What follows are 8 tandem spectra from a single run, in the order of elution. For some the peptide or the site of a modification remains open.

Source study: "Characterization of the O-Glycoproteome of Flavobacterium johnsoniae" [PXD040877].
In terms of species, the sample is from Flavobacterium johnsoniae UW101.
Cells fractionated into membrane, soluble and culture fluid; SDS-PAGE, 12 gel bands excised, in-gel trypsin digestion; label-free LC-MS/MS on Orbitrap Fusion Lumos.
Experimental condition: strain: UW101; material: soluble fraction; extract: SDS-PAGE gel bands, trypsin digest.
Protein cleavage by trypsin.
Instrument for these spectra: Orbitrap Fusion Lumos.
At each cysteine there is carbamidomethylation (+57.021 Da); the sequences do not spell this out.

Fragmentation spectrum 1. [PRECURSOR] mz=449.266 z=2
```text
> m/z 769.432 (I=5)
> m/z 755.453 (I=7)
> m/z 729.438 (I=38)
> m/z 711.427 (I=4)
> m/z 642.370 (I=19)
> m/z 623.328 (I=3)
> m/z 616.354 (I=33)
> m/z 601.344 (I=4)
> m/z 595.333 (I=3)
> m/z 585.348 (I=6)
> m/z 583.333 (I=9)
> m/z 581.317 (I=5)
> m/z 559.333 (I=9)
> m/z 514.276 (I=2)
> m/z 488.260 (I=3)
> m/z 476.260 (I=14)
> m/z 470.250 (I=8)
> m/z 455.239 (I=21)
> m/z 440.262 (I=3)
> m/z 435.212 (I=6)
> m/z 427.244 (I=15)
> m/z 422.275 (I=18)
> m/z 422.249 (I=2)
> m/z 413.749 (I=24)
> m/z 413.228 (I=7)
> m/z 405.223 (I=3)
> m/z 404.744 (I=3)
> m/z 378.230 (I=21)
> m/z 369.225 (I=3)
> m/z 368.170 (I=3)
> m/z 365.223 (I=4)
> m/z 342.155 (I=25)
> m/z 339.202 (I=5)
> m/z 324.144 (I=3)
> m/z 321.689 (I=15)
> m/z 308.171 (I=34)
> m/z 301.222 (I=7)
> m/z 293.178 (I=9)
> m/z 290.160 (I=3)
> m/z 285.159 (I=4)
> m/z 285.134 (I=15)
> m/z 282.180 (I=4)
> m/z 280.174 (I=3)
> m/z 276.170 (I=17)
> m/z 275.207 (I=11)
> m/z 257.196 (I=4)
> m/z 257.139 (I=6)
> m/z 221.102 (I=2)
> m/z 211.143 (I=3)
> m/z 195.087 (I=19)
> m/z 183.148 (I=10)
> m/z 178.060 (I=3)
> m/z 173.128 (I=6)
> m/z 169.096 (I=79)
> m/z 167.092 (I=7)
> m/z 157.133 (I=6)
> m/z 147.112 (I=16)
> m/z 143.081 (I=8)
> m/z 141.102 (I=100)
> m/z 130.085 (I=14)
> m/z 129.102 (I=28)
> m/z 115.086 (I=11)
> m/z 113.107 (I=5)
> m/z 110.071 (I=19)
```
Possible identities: {"[Delta:H(2)C(2)]-AALGHFKK": 0.80}
What each peak is: {"immonium H": 110.071, "y1-H2O": 129.102, "y1-NH3": 130.085, "a2": 141.102, "y1": 147.112, "int. GH-CO": 167.092, "b2": 169.096, "int. GH": 195.087, "int. HF-CO": 257.139, "y2-H2O": 257.196, "y2": 275.207, "int. FK": 276.170, "b3": 282.180, "int. HF": 285.134, "int. LGH": 308.171, "b4": 339.202, "int. GHF": 342.155, "y6++": 365.223, "int. HFK": 413.228, "y3": 422.275, "precursor-H2O++": 440.262, "int. LGHF": 455.239, "int. GHFK": 470.250, "b5": 476.260, "y4": 559.333, "a6": 595.333, "y5": 616.354, "b6": 623.328, "y6": 729.438}

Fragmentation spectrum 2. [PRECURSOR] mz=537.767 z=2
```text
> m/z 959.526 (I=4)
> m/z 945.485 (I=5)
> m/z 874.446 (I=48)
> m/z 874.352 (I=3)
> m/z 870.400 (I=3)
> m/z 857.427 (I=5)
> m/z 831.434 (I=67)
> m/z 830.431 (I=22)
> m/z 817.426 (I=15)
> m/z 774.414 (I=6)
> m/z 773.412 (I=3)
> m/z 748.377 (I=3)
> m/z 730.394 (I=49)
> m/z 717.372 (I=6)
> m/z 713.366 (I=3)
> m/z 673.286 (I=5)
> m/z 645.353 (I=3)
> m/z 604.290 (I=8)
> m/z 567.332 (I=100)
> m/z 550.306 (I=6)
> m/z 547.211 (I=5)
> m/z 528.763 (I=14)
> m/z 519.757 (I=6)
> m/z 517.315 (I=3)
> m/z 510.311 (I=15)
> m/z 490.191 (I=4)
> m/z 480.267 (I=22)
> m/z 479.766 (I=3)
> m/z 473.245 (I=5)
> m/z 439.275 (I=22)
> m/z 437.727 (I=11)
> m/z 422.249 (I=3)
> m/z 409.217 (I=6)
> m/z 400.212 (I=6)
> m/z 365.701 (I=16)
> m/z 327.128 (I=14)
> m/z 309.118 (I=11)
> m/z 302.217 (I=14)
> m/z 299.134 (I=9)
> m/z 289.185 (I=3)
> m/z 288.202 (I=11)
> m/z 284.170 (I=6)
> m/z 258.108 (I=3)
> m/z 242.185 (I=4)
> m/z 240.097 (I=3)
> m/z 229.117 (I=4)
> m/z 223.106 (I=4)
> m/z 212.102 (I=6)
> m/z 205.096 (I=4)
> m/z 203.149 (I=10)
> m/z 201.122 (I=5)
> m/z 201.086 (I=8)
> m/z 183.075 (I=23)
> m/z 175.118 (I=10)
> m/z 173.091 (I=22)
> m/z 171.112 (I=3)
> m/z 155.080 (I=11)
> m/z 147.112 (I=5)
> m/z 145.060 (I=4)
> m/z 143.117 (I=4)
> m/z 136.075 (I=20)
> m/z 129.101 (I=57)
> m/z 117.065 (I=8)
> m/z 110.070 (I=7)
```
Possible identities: {"EAGSYGAHVR[Dimethyl]": 0.90}
Modified residues: dimethylation on R10
Theoretical neutral mass: 1073.5254 Da
Bonds covered: 9 of 9
Organism: Flavobacterium johnsoniae
What each peak is: {"immonium H": 110.070, "int. GS-CO": 117.065, "immonium Y": 136.075, "int. GS": 145.060, "a2": 173.091, "b2-H2O": 183.075, "b2": 201.086, "y1": 203.149, "b3-H2O": 240.097, "b3": 258.108, "y5++": 284.170, "y2": 302.217, "b4-H2O": 327.128, "y6++": 365.701, "y7-H2O++": 400.212, "y7++": 409.217, "y3-NH3": 422.249, "y8++": 437.727, "y3": 439.275, "y9++": 473.245, "b5-H2O": 490.191, "y4": 510.311, "precursor-H2O++": 528.763, "b6-H2O": 547.211, "y5-NH3": 550.306, "y5": 567.332, "y6-NH3": 713.366, "y6": 730.394, "y7": 817.426, "y8-NH3": 857.427, "y8": 874.446, "y9": 945.485}

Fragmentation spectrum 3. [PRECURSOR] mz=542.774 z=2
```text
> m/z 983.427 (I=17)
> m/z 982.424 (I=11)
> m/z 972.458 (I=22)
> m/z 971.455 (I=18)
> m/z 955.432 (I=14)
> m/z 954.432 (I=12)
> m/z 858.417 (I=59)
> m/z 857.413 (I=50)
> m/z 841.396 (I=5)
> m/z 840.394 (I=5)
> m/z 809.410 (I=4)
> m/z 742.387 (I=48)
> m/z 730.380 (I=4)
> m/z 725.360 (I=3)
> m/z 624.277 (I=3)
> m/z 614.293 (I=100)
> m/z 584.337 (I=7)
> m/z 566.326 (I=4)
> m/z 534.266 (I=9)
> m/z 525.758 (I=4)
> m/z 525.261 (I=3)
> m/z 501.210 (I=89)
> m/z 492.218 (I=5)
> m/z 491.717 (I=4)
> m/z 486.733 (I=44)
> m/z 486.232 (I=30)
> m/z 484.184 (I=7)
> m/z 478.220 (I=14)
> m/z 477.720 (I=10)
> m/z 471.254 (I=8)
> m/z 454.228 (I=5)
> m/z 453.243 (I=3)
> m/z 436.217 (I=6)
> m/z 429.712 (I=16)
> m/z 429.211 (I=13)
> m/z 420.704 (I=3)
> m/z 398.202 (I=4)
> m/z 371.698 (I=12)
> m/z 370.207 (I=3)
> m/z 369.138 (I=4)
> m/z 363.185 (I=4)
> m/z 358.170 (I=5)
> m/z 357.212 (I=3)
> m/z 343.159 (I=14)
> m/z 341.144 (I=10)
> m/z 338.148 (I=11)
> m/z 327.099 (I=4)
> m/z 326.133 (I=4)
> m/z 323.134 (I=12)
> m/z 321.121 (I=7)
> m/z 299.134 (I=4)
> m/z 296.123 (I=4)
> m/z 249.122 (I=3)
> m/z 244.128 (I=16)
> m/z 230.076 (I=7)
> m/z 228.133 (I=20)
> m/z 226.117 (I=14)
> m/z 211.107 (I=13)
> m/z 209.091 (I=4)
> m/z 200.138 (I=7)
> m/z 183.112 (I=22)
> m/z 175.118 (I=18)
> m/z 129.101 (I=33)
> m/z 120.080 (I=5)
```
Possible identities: {"LNDKIYM[Dioxidation]R": 0.90}
Modified residues: dioxidation on M7
Theoretical neutral mass: 1083.5383 Da
Bonds covered: 7 of 7
Organism: Flavobacterium johnsoniae
What each peak is: {"y1": 175.118, "a2": 200.138, "b2-NH3": 211.107, "b2": 228.133, "int. ND": 230.076, "int. DK": 244.128, "y4-NH3++": 299.134, "y2-NH3": 321.121, "b3-NH3": 326.133, "int. YM[Dioxidation]": 327.099, "y2": 338.148, "b3": 343.159, "int. DKI": 357.212, "int. NDK": 358.170, "y5-NH3++": 363.185, "y5++": 371.698, "y6++": 429.211, "b4-H2O": 453.243, "b4-NH3": 454.228, "b4": 471.254, "y7-NH3++": 477.720, "y3-NH3": 484.184, "y7++": 486.232, "y3": 501.210, "precursor-NH3++": 534.266, "b5-H2O": 566.326, "b5": 584.337, "y4": 614.293, "y5-NH3": 725.360, "b6-NH3": 730.380, "y5": 742.387, "y6-NH3": 840.394, "y6-NH3 M+1": 841.396, "y6": 857.413, "y7-NH3": 954.432, "y7-NH3 M+1": 955.432, "y7": 971.455}

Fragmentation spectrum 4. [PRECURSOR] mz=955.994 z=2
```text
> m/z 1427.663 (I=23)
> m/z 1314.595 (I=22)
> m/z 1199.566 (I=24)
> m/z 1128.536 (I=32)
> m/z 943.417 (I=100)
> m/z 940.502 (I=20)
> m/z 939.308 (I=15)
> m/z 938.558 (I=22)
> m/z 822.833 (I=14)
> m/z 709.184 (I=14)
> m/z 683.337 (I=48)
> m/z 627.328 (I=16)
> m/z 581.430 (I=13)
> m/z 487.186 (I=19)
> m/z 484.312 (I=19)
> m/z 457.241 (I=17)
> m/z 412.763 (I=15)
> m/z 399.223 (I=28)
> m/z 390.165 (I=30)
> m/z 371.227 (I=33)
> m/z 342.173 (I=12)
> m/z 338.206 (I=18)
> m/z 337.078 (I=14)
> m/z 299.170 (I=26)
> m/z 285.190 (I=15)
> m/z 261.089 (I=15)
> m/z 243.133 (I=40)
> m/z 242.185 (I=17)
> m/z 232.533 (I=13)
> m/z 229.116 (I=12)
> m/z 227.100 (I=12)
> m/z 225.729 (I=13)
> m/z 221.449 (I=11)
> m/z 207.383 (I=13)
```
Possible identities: {"IKELLDAGKPM[Dioxidation]PEYFK": 0.85}
Modified residues: dioxidation on M11
Theoretical neutral mass: 1909.9859 Da
Bonds covered: 9 of 15
Organism: Flavobacterium johnsoniae
What each peak is: {"int. PE": 227.100, "int. LD": 229.116, "b2": 242.185, "int. EL": 243.133, "int. PM[Dioxidation]": 261.089, "b3": 371.227, "int. PEY": 390.165, "y3": 457.241, "b4": 484.312, "int. PM[Dioxidation]PE": 487.186, "y5": 683.337, "y7": 943.417, "y9": 1128.536, "y10": 1199.566, "y11": 1314.595}

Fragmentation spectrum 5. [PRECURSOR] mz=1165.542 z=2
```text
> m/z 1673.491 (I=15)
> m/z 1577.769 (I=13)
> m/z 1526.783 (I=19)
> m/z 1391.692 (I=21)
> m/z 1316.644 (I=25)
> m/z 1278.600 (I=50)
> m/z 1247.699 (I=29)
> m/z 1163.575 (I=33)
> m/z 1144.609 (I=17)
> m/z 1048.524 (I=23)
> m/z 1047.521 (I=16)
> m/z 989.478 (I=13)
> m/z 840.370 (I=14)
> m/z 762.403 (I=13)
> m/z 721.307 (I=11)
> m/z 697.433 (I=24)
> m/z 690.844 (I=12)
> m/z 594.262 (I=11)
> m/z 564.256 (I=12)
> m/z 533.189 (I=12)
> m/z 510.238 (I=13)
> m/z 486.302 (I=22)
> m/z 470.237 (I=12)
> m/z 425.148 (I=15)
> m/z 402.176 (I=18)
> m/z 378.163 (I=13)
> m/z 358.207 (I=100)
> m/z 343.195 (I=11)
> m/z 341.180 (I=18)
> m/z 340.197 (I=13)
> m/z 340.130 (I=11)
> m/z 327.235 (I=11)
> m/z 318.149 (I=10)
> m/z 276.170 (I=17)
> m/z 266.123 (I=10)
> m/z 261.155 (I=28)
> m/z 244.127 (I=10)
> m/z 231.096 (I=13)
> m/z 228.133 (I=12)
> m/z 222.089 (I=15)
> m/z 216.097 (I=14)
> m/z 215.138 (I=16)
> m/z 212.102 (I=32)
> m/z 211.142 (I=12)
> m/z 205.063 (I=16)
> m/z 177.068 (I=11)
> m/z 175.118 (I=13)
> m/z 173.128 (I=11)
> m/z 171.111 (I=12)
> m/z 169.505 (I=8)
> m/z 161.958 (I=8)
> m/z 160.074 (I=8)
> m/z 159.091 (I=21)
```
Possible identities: {"GIM[Oxidation]GYTNWLN[Deamidated]NWTEFKPNK": 0.95}
Modified residues: oxidation on M3 and deamidation on N10
Theoretical neutral mass: 2329.0838 Da
Bonds covered: 10 of 18
Organism: Flavobacterium johnsoniae
What each peak is: {"immonium W": 159.091, "b2": 171.111, "y2-NH3": 244.127, "y2": 261.155, "b3": 318.149, "y3-H2O": 340.197, "y3-NH3": 341.180, "y3": 358.207, "int. TEF": 378.163, "int. TNW": 402.176, "y4": 486.302, "y6": 762.403, "y9": 1163.575, "y10": 1278.600, "y11": 1391.692, "y12": 1577.769}

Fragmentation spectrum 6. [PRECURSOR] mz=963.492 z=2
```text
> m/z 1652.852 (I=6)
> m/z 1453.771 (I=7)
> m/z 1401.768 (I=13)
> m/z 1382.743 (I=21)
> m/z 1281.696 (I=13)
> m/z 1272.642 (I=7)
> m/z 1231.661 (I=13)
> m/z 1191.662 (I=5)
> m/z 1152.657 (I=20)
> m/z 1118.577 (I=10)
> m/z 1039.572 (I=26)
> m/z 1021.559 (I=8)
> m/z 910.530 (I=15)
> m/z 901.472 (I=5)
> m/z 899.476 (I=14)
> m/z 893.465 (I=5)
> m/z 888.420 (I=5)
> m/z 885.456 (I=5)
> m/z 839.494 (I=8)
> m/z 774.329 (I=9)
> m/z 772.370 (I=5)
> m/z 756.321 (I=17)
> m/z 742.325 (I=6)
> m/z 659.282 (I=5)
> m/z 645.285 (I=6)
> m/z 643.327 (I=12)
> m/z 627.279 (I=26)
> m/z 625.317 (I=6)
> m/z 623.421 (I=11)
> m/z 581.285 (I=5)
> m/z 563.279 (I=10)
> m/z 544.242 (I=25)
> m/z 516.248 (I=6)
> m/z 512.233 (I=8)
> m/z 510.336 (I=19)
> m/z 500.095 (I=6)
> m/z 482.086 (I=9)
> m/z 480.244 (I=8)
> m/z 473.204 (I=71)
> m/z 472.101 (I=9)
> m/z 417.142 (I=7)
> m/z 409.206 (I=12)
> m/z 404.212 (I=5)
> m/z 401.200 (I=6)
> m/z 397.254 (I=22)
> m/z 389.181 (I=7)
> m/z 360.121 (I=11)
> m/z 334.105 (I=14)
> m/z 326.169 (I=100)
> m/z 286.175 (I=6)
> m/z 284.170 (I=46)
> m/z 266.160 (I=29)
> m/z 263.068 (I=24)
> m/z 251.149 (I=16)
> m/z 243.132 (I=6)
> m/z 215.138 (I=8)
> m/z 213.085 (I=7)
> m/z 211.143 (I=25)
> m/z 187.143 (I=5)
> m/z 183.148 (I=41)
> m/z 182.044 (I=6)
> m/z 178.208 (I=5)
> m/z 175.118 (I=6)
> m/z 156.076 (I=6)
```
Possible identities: {"[Delta:H(2)C(2)]-LADM[Oxidation]ATEIEASELLLHK": 0.90}
Modified residues: an acetaldehyde adduct on the N-terminus and oxidation on M4
Theoretical neutral mass: 1924.9816 Da
Bonds covered: 13 of 16
Organism: Flavobacterium johnsoniae
What each peak is: {"a2": 183.148, "b2": 211.143, "int. EI-CO": 215.138, "int. EI": 243.132, "int. LH": 251.149, "int. DM[Oxidation]": 263.068, "y2-H2O": 266.160, "y2": 284.170, "b3": 326.169, "int. ADM[Oxidation]": 334.105, "y3": 397.254, "int. IEAS": 401.200, "b4-CH4SO": 409.206, "b4": 473.204, "b5-CH4SO": 480.244, "y4": 510.336, "a5": 516.248, "b5": 544.242, "b6-CH4SO": 581.285, "y5": 623.421, "b6-H2O": 627.279, "b6": 645.285, "b7-H2O": 756.321, "b7": 774.329, "y7": 839.494, "y8": 910.530, "y9-H2O": 1021.559, "y9": 1039.572, "y10": 1152.657, "y11": 1281.696, "y12": 1382.743, "y13": 1453.771}

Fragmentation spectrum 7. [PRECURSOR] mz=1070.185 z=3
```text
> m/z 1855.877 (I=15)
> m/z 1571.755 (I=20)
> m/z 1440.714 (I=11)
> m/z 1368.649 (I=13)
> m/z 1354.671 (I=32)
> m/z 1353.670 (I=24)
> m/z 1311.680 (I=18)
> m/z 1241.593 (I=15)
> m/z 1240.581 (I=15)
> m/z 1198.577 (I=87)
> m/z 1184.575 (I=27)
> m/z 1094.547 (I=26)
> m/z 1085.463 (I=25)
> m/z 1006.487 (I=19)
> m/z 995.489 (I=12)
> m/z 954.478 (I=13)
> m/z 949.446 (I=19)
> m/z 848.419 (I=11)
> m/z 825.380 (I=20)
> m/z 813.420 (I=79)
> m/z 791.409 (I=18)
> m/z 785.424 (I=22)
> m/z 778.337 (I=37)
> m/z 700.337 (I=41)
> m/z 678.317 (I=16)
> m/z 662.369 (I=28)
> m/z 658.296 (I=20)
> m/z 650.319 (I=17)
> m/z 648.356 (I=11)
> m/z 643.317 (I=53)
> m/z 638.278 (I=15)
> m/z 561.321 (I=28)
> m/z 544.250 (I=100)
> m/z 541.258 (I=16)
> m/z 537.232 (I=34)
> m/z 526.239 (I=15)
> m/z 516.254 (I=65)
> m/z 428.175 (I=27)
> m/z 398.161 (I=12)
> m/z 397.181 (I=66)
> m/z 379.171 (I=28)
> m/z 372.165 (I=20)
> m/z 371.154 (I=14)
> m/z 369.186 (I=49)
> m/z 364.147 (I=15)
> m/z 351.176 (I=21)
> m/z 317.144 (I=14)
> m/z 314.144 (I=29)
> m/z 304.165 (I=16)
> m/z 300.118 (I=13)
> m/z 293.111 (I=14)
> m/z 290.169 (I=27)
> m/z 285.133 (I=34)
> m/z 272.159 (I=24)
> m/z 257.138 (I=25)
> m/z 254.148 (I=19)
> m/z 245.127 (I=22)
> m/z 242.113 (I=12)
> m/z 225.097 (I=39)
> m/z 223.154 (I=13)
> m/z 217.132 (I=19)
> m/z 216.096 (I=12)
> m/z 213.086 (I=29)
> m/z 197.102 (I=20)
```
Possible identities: {"ATSHFVGLPDSQIHFMELPFYETGTIE[Methyl]K": 0.90}
Modified residues: methylation on E27
Theoretical neutral mass: 3207.5587 Da
Bonds covered: 15 of 27
Organism: Flavobacterium johnsoniae
What each peak is: {"int. SH-CO": 197.102, "int. PD": 213.086, "int. SQ": 216.096, "int. PF-CO": 217.132, "int. SH": 225.097, "b3-H2O": 242.113, "int. PF": 245.127, "int. HF-CO": 257.138, "y2-H2O": 272.159, "int. HF": 285.133, "y2": 290.169, "int. YE": 293.111, "int. PDS": 300.118, "int. FVG": 304.165, "a4": 369.186, "int. SHF": 372.165, "b4-H2O": 379.171, "b4": 397.181, "int. PDSQ": 428.175, "a5": 516.254, "b5-H2O": 526.239, "int. PFYE": 537.232, "int. PDSQI": 541.258, "b5": 544.250, "y5": 561.321, "int. PFYET": 638.278, "b6": 643.317, "y6": 662.369, "int. PDSQIH": 678.317, "b7": 700.337, "a8": 785.424, "y7": 791.409, "b8": 813.420, "b17++": 949.446, "y8": 954.478, "b12": 1240.581, "b12 M+1": 1241.593, "y11": 1311.680, "b13": 1353.670, "b13 M+1": 1354.671, "y12": 1440.714, "y13": 1571.755, "y15": 1855.877}

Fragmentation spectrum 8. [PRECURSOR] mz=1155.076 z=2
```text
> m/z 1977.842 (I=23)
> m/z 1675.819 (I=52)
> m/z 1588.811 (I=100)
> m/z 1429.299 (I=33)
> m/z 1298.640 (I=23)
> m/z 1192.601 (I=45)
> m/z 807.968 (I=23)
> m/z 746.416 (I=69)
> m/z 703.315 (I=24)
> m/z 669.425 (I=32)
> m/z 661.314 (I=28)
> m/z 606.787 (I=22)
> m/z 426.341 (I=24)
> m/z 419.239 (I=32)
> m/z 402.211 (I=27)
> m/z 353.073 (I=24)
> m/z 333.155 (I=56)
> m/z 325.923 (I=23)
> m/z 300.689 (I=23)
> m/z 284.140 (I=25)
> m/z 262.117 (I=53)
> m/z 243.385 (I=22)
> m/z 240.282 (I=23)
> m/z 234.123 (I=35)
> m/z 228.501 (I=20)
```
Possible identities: {"NFATSISPWIVTMDALE[Methyl]PFR": 0.40}
What each peak is: {"a2": 234.123, "b2": 262.117, "int. PW": 284.140, "b3": 333.155, "y3-NH3": 402.211, "y3": 419.239, "y6": 746.416, "y10": 1192.601, "y13": 1588.811}